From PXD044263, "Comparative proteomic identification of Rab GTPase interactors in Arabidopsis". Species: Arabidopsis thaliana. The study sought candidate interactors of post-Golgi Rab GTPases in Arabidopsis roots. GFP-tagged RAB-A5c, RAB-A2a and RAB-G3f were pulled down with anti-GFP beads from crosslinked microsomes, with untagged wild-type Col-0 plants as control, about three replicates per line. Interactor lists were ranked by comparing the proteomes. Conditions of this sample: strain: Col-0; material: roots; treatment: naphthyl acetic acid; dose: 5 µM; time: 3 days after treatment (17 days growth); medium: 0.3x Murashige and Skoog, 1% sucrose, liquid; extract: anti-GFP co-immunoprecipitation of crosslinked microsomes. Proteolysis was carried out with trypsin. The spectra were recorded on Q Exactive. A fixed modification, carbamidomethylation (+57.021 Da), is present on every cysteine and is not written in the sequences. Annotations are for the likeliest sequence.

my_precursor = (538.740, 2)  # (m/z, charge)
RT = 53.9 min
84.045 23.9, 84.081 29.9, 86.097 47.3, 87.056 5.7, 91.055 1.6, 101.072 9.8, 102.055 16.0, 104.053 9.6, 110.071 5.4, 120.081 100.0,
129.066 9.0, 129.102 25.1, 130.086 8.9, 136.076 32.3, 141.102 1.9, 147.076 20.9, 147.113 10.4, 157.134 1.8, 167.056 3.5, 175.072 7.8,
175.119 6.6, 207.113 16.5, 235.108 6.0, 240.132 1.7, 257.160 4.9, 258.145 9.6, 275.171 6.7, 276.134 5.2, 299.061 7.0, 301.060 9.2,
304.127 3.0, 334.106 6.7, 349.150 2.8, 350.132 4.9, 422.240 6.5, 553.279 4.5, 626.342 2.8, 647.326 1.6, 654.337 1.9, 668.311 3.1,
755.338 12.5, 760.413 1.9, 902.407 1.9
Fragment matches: y1 +K = 147.113, y2 +Q = 275.171, y3 +F = 422.240, y4 +M = 553.279, y5 +D = 668.311, y6 +S = 755.338, y7 +F = 902.407, b2 +SS = 175.072, y1-H2O = 129.102, y1-NH3 = 130.086, y2-H2O = 257.160, y2-NH3 = 258.145, b3-H2O = 304.127, a2 = 147.076, internal SF-CO = 207.113, internal SF = 235.108, internal FQ = 276.134, internal SDM = 334.106, internal FSD = 350.132, imm. Q-NH3 = 84.045, imm. K-NH3 = 84.081, imm. Q = 101.072, imm. M = 104.053, imm. F = 120.081
Putative peptide: SSFSDMFQK
How sure: 0.99
Mods: none | Calculated mass: 1075.4644 Da | Intensity explained: 68% | Bond coverage: 7 of 8 | Precursor neutral mass: 1075.465 Da | Order not fixed by the main ion series: none